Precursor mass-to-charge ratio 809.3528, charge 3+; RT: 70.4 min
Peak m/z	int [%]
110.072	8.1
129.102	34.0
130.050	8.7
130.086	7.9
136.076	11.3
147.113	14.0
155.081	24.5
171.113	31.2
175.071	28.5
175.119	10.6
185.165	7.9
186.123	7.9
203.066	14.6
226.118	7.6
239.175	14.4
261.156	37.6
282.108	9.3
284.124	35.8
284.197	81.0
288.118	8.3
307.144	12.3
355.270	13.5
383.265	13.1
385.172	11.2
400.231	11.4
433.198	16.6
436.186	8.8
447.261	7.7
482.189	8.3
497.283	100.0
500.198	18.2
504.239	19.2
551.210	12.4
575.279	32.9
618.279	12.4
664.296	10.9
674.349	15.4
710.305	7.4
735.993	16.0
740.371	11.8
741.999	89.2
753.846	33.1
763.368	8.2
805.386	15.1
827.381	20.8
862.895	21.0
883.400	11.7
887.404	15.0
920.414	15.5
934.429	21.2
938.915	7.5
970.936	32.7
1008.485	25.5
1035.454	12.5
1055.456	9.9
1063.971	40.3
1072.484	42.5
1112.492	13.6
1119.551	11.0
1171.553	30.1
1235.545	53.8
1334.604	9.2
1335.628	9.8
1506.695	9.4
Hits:
#1 DSPGETDAFGNSEGKEMVAAGDNK, probability 0.99
Precursor mass error: +1.1 ppm | Share of listed intensity explained: 50% | Bonds covered: 18 of 23 | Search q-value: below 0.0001 | Organism: Mus musculus
Peak labels: y1-H2O (129.102) | y1-NH3 (130.086) | y1 (147.113) | a2 (175.071) | b2 (203.066) | y2 (261.156) | b3-H2O (282.108) | int PGE (284.124) | int GET (288.118) | int PGET (385.172) | y4 (433.198) | int PGETD (500.198) | y5 (504.239) | y6 (575.279) | y7 (674.349) | y22+++ (741.999) | y15++ (753.846) | y8 (805.386) | y16++ (827.381) | y17++ (862.895) | y18++ (920.414) | y9 (934.429) | y19++ (970.936) | y20++ (1035.454) | y21-NH3++ (1055.456) | y21++ (1063.971) | y22++ (1112.492) | y11 (1119.551) | y13 (1335.628) | y15 (1506.695)

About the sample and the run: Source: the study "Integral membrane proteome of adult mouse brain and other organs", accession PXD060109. The sample was prepared from Mus musculus. The sample: genotype: wild type; material: forebrain; extract: integral membrane fraction (carbonate-extracted); time: adult. The enzyme used for digestion was trypsin.